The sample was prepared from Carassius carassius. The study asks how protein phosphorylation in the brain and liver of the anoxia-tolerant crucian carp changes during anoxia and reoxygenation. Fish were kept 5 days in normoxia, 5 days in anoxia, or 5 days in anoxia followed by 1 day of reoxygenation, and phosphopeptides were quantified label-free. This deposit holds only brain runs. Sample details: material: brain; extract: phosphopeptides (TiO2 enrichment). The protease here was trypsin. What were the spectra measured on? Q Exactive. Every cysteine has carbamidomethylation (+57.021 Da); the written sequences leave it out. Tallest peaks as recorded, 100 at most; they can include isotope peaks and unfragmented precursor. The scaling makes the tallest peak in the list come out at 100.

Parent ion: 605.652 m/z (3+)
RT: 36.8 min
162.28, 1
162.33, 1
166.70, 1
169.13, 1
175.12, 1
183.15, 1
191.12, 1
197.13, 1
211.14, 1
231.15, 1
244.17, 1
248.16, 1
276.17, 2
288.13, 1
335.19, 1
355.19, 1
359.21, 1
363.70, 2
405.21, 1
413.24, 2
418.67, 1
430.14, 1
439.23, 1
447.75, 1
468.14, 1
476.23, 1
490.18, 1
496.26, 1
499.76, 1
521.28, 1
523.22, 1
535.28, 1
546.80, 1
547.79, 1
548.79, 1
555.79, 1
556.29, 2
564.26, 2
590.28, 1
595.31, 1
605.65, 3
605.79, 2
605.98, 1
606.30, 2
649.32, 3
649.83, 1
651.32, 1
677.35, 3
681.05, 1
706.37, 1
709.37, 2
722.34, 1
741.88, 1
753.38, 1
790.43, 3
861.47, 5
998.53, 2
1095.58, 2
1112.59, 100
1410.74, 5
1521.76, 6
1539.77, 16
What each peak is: 248.16 y2 +TK, 335.19 y3 +S, 564.26 y5 +ND, 677.35 y6 +L, 790.43 y7 +I, 861.47 y8 +A, 998.53 y9 +H, 499.76 y9 2+, 649.32 y12 2+ +NNA, 1410.74 y13 +I, 1539.77 y14 +E, 276.17 b2 +FK, 405.21 b3 +E, 1521.76 y14-H2O, 605.65 parent 3+, 605.98 parent 3+ 13C
Assignment: FKEINNAHAILNDSTK
Match confidence: 0.99
Other candidates: none in contention
Modifications: none; Formula: C79H127N23O26; Calculated monoisotopic mass: 1813.9323 Da; Share of listed intensity explained: 29%; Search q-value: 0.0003; Protein: DnaJ homolog subfamily C member 5 (LOC113076448, A0A6P6N773)